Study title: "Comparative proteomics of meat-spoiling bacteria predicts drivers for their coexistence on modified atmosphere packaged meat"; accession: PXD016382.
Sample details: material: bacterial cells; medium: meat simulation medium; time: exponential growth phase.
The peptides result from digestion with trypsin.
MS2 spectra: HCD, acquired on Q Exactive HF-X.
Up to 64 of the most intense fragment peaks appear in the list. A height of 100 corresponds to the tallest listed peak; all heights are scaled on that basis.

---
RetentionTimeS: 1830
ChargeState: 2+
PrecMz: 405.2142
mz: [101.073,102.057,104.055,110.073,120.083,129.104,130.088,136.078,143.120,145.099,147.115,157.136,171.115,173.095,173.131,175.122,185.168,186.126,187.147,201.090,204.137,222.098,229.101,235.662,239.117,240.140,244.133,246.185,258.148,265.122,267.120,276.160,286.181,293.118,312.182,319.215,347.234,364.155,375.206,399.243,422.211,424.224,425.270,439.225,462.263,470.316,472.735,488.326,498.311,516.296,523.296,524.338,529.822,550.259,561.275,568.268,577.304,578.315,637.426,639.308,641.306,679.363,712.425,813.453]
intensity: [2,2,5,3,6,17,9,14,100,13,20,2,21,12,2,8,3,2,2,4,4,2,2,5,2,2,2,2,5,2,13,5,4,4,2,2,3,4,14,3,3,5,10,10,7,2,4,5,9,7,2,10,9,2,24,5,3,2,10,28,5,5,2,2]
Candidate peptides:
#1 GLAEYEK	fairly confident, 90%
Mods: none; Theoretical neutral mass: 808.3967 Da; Precursor mass error: +21.2 ppm; Stretches of unproven order: G1-L2
Peak labels:
y1	147.115
y2	276.160
y3	439.225
y4	568.268
y5	639.308
b2	171.115
y1-H2O	129.104
y1-NH3	130.088
y2-H2O	258.148
y4-H2O	550.259
a2	143.120
int. AE	201.090
int. EY-CO	265.122
int. EY	293.118
int. AEY	364.155
imm(E)	102.057
imm(Y)	136.078
Probable co-eluting peptide: TALVIHR [z=2] - b2 173.095, y1 175.122, b3 286.181, y2 312.182, y3 425.270, y4 524.338, y5 637.426